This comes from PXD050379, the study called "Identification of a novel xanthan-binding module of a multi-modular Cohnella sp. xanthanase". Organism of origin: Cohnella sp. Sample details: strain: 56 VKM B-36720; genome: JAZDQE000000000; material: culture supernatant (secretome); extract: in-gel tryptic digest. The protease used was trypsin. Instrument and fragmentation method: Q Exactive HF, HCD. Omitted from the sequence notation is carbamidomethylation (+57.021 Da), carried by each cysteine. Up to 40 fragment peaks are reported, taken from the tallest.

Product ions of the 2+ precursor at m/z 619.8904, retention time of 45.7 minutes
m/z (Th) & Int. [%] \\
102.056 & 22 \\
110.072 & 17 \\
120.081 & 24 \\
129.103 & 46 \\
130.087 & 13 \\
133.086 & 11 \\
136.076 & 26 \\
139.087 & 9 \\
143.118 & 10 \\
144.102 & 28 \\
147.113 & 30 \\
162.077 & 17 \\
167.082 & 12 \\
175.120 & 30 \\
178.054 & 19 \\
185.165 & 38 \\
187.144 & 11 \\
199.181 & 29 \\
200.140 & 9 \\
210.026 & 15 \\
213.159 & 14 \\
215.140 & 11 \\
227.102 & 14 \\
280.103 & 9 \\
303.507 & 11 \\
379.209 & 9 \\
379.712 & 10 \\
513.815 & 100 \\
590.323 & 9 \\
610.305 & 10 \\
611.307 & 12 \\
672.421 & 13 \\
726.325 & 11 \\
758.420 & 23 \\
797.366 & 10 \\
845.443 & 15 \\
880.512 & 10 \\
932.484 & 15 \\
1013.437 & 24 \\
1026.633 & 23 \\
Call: LVPEKIEAIVK, probability 90%
PTMs: none
Molecular formula: C58H103N13O16
Monoisotopic mass: 1237.7646 Da
Error: +1.3 ppm
Protein match: Phosphoribosylformylglycinamidine cyclo-ligase (purM, A0ABT6TQV0)
Location: 111-121
Fragment annotation:
ion	m/z
y1	147.113
y6	672.421
y9	1026.633
y9²⁺	513.815
b2	213.159
b8	880.512
y1-H2O	129.103
y1-NH3	130.087
a2	185.165
imm E	102.056